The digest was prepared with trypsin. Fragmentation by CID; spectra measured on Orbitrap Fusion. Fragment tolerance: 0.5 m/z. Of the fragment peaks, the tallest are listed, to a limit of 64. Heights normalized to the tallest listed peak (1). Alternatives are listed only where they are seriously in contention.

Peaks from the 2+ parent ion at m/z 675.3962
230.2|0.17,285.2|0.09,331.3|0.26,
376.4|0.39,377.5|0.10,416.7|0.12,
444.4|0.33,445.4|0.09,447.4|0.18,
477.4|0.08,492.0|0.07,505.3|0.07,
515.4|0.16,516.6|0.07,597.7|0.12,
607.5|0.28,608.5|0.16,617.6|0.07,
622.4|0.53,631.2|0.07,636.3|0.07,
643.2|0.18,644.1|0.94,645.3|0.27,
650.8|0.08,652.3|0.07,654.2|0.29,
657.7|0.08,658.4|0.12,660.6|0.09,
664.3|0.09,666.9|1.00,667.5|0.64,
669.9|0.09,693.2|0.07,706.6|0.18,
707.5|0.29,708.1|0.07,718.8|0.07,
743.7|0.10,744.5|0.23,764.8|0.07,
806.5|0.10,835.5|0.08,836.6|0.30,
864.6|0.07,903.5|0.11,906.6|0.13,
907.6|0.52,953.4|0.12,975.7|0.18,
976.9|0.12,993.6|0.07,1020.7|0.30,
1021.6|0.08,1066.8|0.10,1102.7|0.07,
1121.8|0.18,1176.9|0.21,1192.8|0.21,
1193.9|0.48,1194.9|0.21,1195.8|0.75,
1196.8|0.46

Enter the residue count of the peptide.
Number of residues: 8.

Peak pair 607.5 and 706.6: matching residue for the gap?
The gap is 99.1, which matches valine (V), residue mass 99.1.

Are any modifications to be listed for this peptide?
Yes. The peptide carries the following: a TMT 6/10/11-plex tag on the N-terminus, carbamidomethylation on C6 and a TMT 6/10/11-plex tag on K8.

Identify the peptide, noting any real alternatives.
1) [TMT6plex]-TLAEVC[Carbamidomethyl]AK[TMT6plex], 99%

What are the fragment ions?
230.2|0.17 unassigned,285.2|0.09 unassigned,331.3|0.26 b1,
376.4|0.39 y1,377.5|0.10 y1 M+1,416.7|0.12 unassigned,
444.4|0.33 b2,445.4|0.09 b2 M+1,447.4|0.18 y2,
477.4|0.08 unassigned,492.0|0.07 unassigned,505.3|0.07 unassigned,
515.4|0.16 b3,516.6|0.07 unassigned,597.7|0.12 unassigned,
607.5|0.28 y3,608.5|0.16 unassigned,617.6|0.07 unassigned,
622.4|0.53 unassigned,631.2|0.07 unassigned,636.3|0.07 unassigned,
643.2|0.18 unassigned,644.1|0.94 unassigned,645.3|0.27 unassigned,
650.8|0.08 unassigned,652.3|0.07 unassigned,654.2|0.29 unassigned,
657.7|0.08 unassigned,658.4|0.12 unassigned,660.6|0.09 unassigned,
664.3|0.09 unassigned,666.9|1.00 p-H2O++,667.5|0.64 unassigned,
669.9|0.09 unassigned,693.2|0.07 unassigned,706.6|0.18 y4,
707.5|0.29 unassigned,708.1|0.07 unassigned,718.8|0.07 unassigned,
743.7|0.10 unassigned,744.5|0.23 unassigned,764.8|0.07 unassigned,
806.5|0.10 unassigned,835.5|0.08 y5,836.6|0.30 unassigned,
864.6|0.07 unassigned,903.5|0.11 b6,906.6|0.13 y6,
907.6|0.52 unassigned,953.4|0.12 unassigned,975.7|0.18 unassigned,
976.9|0.12 unassigned,993.6|0.07 unassigned,1020.7|0.30 unassigned,
1021.6|0.08 unassigned,1066.8|0.10 unassigned,1102.7|0.07 unassigned,
1121.8|0.18 unassigned,1176.9|0.21 unassigned,1192.8|0.21 unassigned,
1193.9|0.48 unassigned,1194.9|0.21 unassigned,1195.8|0.75 unassigned,
1196.8|0.46 unassigned